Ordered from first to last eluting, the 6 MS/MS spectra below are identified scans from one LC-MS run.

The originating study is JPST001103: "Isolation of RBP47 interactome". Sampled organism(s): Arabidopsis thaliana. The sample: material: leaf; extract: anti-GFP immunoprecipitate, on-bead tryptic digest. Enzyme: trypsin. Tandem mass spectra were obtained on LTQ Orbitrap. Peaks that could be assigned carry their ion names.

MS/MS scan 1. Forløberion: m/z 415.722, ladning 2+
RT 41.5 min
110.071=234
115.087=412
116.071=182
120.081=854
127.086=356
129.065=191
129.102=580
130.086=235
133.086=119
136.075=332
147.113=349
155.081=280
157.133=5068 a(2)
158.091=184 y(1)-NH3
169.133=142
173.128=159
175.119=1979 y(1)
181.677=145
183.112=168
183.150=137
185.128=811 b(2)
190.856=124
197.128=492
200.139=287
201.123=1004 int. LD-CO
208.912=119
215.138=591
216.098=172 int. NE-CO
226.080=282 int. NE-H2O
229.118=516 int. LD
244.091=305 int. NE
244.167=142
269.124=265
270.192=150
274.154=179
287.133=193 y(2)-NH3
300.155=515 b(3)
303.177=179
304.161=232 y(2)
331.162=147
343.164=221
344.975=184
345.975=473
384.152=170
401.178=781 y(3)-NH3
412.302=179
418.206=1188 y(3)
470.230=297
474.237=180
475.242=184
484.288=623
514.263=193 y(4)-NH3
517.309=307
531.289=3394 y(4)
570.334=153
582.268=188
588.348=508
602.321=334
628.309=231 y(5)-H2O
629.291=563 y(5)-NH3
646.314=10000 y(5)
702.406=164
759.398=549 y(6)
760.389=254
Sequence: ALDINER, 0.99
Formula: C34H59N11O13
Backbone bonds with an ion: 6 of 6

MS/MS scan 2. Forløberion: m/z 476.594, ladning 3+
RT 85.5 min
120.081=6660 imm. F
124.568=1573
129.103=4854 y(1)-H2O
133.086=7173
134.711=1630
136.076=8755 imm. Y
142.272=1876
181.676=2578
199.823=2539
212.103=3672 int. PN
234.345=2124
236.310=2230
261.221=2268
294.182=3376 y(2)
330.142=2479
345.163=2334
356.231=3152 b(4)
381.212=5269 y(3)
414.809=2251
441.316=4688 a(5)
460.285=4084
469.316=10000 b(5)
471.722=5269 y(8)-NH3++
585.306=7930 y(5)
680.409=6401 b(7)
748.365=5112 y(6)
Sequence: KVGALPNYGFSFK, 0.99
Formula: C69H102N16O17
Backbone bonds with an ion: 6 of 12

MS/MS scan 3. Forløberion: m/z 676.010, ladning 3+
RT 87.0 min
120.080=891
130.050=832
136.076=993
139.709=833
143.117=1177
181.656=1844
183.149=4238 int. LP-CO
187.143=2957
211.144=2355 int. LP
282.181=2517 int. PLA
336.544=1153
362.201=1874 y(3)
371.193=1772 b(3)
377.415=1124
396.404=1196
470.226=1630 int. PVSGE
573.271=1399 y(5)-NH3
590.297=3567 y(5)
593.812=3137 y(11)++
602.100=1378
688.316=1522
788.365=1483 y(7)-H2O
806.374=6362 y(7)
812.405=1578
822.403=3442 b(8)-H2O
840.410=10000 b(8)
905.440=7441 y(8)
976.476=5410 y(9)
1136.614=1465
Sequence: QELPVSGEPLAVESPMTNK, 0.90
Formula: C87H144N22O31S
Backbone bonds with an ion: 7 of 18

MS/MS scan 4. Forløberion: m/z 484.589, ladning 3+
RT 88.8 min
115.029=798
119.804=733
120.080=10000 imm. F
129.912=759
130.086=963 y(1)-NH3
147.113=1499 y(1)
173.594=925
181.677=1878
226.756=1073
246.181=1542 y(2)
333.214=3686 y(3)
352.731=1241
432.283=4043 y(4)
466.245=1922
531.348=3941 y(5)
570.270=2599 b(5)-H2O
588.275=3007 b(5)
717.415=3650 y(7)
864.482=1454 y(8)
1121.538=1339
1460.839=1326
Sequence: QPFSQFGEVVSVK, 0.99
Formula: C67H102N16O20
Backbone bonds with an ion: 7 of 12

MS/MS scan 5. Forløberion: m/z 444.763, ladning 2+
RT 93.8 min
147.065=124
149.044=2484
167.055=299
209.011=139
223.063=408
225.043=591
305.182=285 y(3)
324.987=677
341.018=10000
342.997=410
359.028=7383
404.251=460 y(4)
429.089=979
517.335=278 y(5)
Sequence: (-17.03)-QFLIVGTK, 0.90
Formula: C43H69N9O11
Backbone bonds with an ion: 3 of 7
Protein match: Small ribosomal subunit protein uS2c (rps2, P56797)

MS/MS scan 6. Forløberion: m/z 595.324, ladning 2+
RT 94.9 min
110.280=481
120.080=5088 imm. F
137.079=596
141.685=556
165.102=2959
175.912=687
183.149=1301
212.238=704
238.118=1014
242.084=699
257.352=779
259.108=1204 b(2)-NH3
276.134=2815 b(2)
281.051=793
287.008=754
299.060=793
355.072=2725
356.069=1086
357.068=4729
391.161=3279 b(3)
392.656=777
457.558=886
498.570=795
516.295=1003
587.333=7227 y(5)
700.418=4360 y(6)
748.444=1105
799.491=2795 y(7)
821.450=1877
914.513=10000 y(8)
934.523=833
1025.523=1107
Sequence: FQDVLPAMIR, 0.90
Formula: C54H88N14O14S
Backbone bonds with an ion: 4 of 9